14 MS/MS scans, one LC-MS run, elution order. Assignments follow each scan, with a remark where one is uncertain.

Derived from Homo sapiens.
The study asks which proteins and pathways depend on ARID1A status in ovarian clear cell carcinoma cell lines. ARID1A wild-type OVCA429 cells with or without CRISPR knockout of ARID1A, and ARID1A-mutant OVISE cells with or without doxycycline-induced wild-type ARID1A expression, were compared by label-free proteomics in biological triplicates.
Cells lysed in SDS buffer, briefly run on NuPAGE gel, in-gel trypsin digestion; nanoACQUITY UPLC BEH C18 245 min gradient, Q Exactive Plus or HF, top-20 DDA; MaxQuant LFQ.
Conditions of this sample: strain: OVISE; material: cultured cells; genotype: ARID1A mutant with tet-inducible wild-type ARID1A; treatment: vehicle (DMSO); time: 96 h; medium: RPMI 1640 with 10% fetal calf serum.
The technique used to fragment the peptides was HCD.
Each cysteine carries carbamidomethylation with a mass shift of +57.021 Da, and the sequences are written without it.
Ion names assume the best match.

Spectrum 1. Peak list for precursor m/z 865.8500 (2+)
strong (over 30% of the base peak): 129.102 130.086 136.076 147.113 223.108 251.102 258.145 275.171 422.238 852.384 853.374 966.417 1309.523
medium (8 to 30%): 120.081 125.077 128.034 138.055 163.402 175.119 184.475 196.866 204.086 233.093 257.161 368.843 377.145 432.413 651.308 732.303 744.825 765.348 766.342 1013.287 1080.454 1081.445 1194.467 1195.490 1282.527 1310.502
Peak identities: 120.081 [F immonium], 129.102 [y1-H2O], 130.086 [y1-NH3], 136.076 [Y immonium], 147.113 [y1], 223.108 [a2], 233.093 [b2-H2O], 251.102 [b2], 257.161 [y2-H2O], 258.145 [y2-NH3], 275.171 [y2], 377.145 [int NDF], 422.238 [y3], 651.308 [y5], 765.348 [y6], 852.384 [y7], 966.417 [y8], 1081.445 [y9], 1195.490 [y10], 1309.523 [y11]
Best hit: YSGNNNN(+0.98)NSNNDFQK 0.60; or YSGNNN(+0.98)NNSNNDFQK 0.25; or YSGNNNNN(+0.98)SNNDFQK 0.05
Positional isomers that this scan does not fully resolve.

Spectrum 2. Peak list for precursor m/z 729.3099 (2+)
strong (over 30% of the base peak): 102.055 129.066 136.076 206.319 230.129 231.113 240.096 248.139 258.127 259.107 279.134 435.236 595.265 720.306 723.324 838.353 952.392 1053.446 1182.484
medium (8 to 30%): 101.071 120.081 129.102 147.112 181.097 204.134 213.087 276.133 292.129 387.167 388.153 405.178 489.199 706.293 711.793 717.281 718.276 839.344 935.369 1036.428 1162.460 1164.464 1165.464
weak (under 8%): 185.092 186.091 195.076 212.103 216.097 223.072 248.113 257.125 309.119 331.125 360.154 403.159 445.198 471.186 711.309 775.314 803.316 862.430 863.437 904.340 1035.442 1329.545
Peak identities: 101.071 [a1], 102.055 [E immonium], 120.081 [F immonium], 136.076 [Y immonium], 216.097 [int TN], 248.139 [a2], 258.127 [b2-H2O], 259.107 [b2-NH3], 276.133 [b2], 279.134 [y2], 331.125 [int TND], 387.167 [b3-H2O], 388.153 [b3-NH3], 405.178 [b3], 435.236 [y3], 445.198 [int QCR], 489.199 [b4-NH3], 595.265 [y4], 706.293 [y5-NH3], 717.281 [b6-H2O], 718.276 [b6-NH3], 720.306 [prec-H2O^2], 723.324 [y5], 838.353 [y6], 935.369 [y7-NH3], 952.392 [y7], 1035.442 [y8-H2O], 1053.446 [y8], 1162.460 [b9-NH3], 1164.464 [y9-H2O], 1165.464 [y9-NH3], 1182.484 [y9], 1329.545 [y10]
Best hit: QFETNDQCRPY 0.99

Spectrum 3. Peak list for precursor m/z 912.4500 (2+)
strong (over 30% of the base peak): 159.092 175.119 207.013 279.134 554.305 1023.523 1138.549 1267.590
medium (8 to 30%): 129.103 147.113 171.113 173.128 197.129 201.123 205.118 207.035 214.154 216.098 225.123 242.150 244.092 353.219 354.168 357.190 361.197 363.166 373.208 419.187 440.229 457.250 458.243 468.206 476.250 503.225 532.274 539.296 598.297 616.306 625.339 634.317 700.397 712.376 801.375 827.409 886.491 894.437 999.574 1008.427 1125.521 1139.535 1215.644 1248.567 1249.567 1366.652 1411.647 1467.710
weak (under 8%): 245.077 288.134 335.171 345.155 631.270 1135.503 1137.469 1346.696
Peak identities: 159.092 [W immonium], 171.113 [b2], 173.128 [int TV-CO], 175.119 [y1], 197.129 [int PV], 201.123 [int TV], 245.077 [int ED], 288.134 [int WT], 357.190 [b3], 440.229 [b4-H2O], 457.250 [y4], 458.243 [b4], 539.296 [b5-H2O], 554.305 [y5], 625.339 [y6], 712.376 [y7], 801.375 [b7], 827.409 [y8], 1023.523 [y10], 1138.549 [y11], 1249.567 [y12-H2O], 1267.590 [y12], 1366.652 [y13], 1467.710 [y14]
Best hit: VAWTVEDPVDSAPPGQR 0.99

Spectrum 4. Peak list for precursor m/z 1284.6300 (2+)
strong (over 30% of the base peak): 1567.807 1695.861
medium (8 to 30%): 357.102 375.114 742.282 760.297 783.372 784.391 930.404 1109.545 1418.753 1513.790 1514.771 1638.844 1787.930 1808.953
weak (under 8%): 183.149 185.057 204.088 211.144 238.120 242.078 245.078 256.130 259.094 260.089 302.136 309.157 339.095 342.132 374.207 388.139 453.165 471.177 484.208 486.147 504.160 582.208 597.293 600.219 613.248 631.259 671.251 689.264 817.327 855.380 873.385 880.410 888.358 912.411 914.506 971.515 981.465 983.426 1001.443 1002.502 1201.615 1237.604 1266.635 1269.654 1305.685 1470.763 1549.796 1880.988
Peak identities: 259.094 [b2], 302.136 [int TEA], 388.139 [b3], 471.177 [b4-H2O], 597.293 [int PPTATE], 600.219 [b5-H2O], 671.251 [b6-H2O], 689.264 [b6], 742.282 [b7-H2O], 760.297 [b7], 855.380 [b8-H2O], 873.385 [b8], 914.506 [y8], 930.404 [b9], 971.515 [y9], 983.426 [b10-H2O], 1001.443 [b10], 1201.615 [y11], 1470.763 [y14], 1549.796 [y15-H2O], 1567.807 [y15], 1638.844 [y16], 1695.861 [y17], 1808.953 [y18]
Best hit: EEETEAAIGAPPTATEGPETKPVLM 0.90

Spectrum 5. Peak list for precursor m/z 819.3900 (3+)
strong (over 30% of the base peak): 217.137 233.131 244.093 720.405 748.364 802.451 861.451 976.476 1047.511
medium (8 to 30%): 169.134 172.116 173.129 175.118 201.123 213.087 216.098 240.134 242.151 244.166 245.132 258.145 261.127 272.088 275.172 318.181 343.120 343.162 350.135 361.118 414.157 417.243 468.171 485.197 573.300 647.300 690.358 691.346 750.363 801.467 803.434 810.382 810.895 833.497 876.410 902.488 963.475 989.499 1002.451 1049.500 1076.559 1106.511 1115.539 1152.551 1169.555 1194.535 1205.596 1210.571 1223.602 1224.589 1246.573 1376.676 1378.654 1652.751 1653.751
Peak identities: 217.137 [a2], 245.132 [b2], 258.145 [y2-NH3], 275.172 [y2], 318.181 [a3], 343.162 [int DIGG], 350.135 [int YAD], 361.118 [int GGMD], 691.346 [y6], 748.364 [y7], 861.451 [y8], 976.476 [y9], 1047.511 [y10], 1106.511 [y20^2], 1115.539 [b10], 1210.571 [y11], 1246.573 [b11], 1652.751 [y15], 1653.751 [y15 iso1]
Best hit: MLTSDQKPDVMYADIGGMDIQK 0.90

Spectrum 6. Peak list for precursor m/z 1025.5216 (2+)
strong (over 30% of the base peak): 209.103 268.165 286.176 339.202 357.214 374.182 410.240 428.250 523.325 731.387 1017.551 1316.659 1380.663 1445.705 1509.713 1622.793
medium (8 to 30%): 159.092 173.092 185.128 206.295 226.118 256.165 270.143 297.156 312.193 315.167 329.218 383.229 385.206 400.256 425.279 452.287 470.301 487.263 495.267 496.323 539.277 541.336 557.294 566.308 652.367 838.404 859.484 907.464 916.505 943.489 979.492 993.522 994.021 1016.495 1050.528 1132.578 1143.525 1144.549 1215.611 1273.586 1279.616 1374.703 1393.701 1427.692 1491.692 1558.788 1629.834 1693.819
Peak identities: 173.092 [b2], 185.128 [int LA], 209.103 [int HA], 256.165 [int LAA], 268.165 [b3-H2O], 286.176 [b3], 329.218 [a4], 339.202 [b4-H2O], 357.214 [b4], 374.182 [y3], 385.206 [int AALE], 400.256 [a5], 410.240 [b5-H2O], 428.250 [b5], 487.263 [y4], 523.325 [b6-H2O], 541.336 [b6], 566.308 [int PFLHA], 652.367 [b7-H2O], 731.387 [y6], 838.404 [y15-H2O^2], 859.484 [y7], 907.464 [b17^2], 916.505 [y8], 993.522 [prec-CH4SO^2], 994.021 [prec-CH4SO^2 iso1], 1017.551 [y9], 1132.578 [y10], 1215.611 [y11-CH4SO], 1279.616 [y11], 1316.659 [y12-CH4SO], 1380.663 [y12], 1445.705 [y13-CH4SO], 1491.692 [y13-H2O], 1509.713 [y13], 1558.788 [y14-CH4SO], 1622.793 [y14], 1629.834 [y15-CH4SO], 1693.819 [y15]
Best hit: ATLAALETM(+15.99)DTGKPFLHAF 0.99

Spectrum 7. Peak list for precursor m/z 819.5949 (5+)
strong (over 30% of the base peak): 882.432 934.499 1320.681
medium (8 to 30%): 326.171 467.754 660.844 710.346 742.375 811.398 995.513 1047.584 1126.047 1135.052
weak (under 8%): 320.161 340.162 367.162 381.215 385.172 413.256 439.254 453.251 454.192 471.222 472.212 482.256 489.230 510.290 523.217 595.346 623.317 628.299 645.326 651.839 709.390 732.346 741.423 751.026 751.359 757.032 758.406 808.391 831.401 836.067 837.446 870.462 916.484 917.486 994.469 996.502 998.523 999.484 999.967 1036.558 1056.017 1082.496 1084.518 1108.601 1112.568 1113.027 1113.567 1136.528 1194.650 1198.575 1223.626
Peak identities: 320.161 [int VYG], 340.162 [int PQN], 381.215 [y3], 385.172 [int PGTE], 467.754 [y8^2], 482.256 [y4], 595.346 [y5], 628.299 [b12^2], 709.390 [y6], 732.346 [b7], 757.032 [b21^3], 808.391 [b23^3], 831.401 [b8], 837.446 [y7], 916.484 [y8-H2O], 917.486 [y8-NH3], 934.499 [y8], 994.469 [b9], 999.484 [b18^2], 1047.584 [y9], 1056.017 [b19^2], 1084.518 [b20^2], 1126.047 [b21-H2O^2], 1135.052 [b21^2], 1194.650 [y10], 1198.575 [b11]
Best hit: AISHEGHVYGFGLSNYHQLGTPGTESCFIPQNLTSFK 0.99

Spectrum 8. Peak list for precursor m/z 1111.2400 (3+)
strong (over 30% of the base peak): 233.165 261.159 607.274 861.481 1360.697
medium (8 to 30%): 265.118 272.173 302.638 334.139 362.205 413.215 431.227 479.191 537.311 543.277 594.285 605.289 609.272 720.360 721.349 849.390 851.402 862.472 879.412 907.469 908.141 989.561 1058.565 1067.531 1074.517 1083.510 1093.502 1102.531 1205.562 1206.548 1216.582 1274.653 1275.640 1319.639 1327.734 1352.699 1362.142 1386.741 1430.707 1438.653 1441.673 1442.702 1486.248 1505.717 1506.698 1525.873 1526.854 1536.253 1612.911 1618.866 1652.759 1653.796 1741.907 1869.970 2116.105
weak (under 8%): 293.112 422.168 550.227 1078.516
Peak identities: 233.165 [a2], 261.159 [b2], 362.205 [b3], 431.227 [b4-H2O], 594.285 [b5-H2O], 605.289 [int PGSSYI], 861.481 [y7], 862.472 [y15-H2O^2], 989.561 [y8], 1058.565 [y18^2], 1216.582 [b11], 1274.653 [y22-H2O^2], 1275.640 [b23-H2O^2], 1360.697 [y24^2], 1430.707 [b25^2], 1525.873 [y13], 1536.253 [y27^2], 1612.911 [y14], 1741.907 [y15], 1869.970 [y16], 2116.105 [y18]
Best hit: FITSYPGSSYIFVQESPTPQIKPEYLALR 0.90

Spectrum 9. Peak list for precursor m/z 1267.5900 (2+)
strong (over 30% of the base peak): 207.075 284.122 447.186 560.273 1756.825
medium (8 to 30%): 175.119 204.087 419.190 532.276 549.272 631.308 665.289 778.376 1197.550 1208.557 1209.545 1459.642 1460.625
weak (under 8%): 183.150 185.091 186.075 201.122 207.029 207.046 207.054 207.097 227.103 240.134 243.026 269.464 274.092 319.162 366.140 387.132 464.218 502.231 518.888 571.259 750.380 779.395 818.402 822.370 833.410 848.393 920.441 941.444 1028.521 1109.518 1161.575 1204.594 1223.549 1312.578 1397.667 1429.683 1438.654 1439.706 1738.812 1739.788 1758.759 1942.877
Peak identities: 284.122 [int PGE], 319.162 [y3], 447.186 [int PGEY], 502.231 [b5], 549.272 [y5], 560.273 [int PGEYI], 631.308 [y6-NH3], 665.289 [b6], 750.380 [a7], 778.376 [b7], 833.410 [y8], 920.441 [y9], 1197.550 [y11], 1204.594 [b11-H2O], 1223.549 [y22-NH3^2], 1312.578 [y12], 1459.642 [y13], 1738.812 [y16-H2O], 1739.788 [y16-NH3], 1756.825 [y16]
Best hit: AFPGEYIPTVFDNYSANVMVDGK 0.90

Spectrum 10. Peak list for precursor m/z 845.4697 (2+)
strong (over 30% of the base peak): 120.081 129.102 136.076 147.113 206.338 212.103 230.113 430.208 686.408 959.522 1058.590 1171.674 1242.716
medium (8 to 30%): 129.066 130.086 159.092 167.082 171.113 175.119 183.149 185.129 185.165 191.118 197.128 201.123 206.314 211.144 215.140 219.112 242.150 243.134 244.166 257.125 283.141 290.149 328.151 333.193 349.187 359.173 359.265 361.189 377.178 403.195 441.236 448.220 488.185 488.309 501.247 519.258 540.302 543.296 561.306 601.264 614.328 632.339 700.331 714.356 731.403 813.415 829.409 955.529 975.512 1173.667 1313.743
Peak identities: 120.081 [F immonium], 129.102 [y1-H2O], 130.086 [y1-NH3], 147.113 [y1], 185.129 [int AL], 191.118 [int AF-CO], 212.103 [b3-H2O], 215.140 [int EL-CO], 219.112 [int AF], 230.113 [b3], 243.134 [int EL], 290.149 [int AFA], 328.151 [int PTE], 349.187 [a4], 359.173 [b4-H2O], 359.265 [y3], 361.189 [int AFAA], 377.178 [b4], 430.208 [b5-H2O], 441.236 [int PTEL], 448.220 [b5], 488.309 [y4], 501.247 [b6-H2O], 519.258 [b6], 540.302 [int PTELV], 614.328 [b7-H2O], 632.339 [b7], 686.408 [y6], 731.403 [b8], 829.409 [y7-NH3], 959.522 [y8], 1058.590 [y9], 1171.674 [y10], 1242.716 [y11], 1313.743 [y12]
Best hit: ASAFAALVLCPTELVK 0.99

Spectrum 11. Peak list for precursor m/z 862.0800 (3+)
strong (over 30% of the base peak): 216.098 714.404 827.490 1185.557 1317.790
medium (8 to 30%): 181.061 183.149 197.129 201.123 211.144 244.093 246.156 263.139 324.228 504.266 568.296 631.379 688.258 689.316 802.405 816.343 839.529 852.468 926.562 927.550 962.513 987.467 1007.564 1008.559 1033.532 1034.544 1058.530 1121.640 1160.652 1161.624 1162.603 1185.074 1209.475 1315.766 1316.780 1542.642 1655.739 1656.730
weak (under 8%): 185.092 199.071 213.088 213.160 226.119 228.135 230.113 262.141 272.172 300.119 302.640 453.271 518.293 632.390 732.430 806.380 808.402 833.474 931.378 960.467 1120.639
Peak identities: 199.071 [b2-NH3], 216.098 [b2], 262.141 [y2], 300.119 [int PSD], 324.228 [int LPL], 453.271 [int PLLE], 504.266 [y4], 568.296 [int PLLED], 688.258 [int PSDSWD], 714.404 [y6], 827.490 [y7], 926.562 [y8], 1160.652 [y10], 1185.074 [y20^2]
Best hit: SQPSDSWDKDYDSFVLPLLEDK 0.90

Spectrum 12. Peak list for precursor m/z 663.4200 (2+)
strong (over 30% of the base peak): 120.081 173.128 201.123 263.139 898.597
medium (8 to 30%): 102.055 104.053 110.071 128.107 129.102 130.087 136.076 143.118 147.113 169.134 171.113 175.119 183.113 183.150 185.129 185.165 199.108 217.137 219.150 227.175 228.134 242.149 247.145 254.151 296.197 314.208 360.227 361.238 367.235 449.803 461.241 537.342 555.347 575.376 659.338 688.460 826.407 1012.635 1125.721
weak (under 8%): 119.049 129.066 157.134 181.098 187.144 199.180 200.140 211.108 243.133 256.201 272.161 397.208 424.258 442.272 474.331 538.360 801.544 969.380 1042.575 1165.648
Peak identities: 129.102 [y1-H2O], 130.087 [y1-NH3], 147.113 [y1], 173.128 [a2], 183.113 [b2-H2O], 199.180 [int IL-CO], 200.140 [int LN-CO], 201.123 [b2], 227.175 [int IL], 228.134 [int LN], 296.197 [b3-H2O], 314.208 [b3], 449.803 [y8^2], 474.331 [y4], 538.360 [int PLLTL], 575.376 [y5], 688.460 [y6], 801.544 [y7], 898.597 [y8], 1012.635 [y9], 1125.721 [y10]
Best hit: SILNPLLTLLTK 0.99

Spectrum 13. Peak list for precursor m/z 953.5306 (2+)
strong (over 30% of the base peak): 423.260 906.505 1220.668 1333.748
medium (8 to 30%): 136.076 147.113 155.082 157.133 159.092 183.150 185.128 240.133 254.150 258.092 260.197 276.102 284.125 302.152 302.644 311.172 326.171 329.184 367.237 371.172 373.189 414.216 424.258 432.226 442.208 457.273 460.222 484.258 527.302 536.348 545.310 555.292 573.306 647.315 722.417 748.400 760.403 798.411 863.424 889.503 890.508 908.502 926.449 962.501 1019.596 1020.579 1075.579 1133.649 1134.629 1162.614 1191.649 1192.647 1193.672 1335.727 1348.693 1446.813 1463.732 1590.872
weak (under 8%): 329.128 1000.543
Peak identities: 136.076 [Y immonium], 147.113 [y1], 157.133 [a2], 159.092 [W immonium], 185.128 [b2], 258.092 [int MGS-H2O], 260.197 [y2], 276.102 [int MGS], 302.152 [int LMG], 371.172 [int PSW], 373.189 [b4], 423.260 [y3], 432.226 [a5], 442.208 [b5-H2O], 460.222 [b5], 484.258 [int LPSW], 536.348 [y4], 545.310 [a6], 555.292 [b6-H2O], 573.306 [b6], 647.315 [int PSWIY], 722.417 [y5], 760.403 [int PSWIYL], 906.505 [y7], 1000.543 [b10], 1019.596 [y8], 1133.649 [y9], 1220.668 [y10], 1333.748 [y11], 1590.872 [y14]
Best hit: ALMGSIISNLPSWIYLK 0.99
Probable second peptide in the scan: AYPLDWSIVDSILMER (2+), giving 748.400 [y6], 863.424 [y7], 962.501 [y8], 1075.579 [y9], 1162.614 [y10], 1348.693 [y11]

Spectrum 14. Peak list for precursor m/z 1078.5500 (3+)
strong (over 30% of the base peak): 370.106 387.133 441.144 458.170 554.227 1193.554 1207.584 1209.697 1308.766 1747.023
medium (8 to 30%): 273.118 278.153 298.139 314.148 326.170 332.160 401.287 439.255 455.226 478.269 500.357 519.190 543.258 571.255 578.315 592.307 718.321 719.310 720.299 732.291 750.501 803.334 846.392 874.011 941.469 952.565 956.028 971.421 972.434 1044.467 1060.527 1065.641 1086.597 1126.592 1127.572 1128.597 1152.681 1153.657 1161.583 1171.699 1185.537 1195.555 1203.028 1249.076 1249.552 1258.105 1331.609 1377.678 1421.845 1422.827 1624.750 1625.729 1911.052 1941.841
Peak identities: 273.118 [int SGQ], 326.170 [int PDL], 401.287 [y3], 439.255 [int PDLL], 455.226 [b5-H2O], 500.357 [y4], 554.227 [int ENFY], 719.310 [b7], 750.501 [y6], 874.011 [y16^2], 952.565 [y8], 1065.641 [y9], 1152.681 [y10], 1209.697 [y11], 1308.766 [y12], 1421.845 [y13], 1747.023 [y16]
Best hit: SLSGQMDVDENFYPDLLVGSLSDHIVLLR picked at isotope +1 0.60; or SLSGQMDVDEN(+0.98)FYPDLLVGSLSDHIVLLR 0.30
Deamidation and a 13C precursor both add about 1 Da.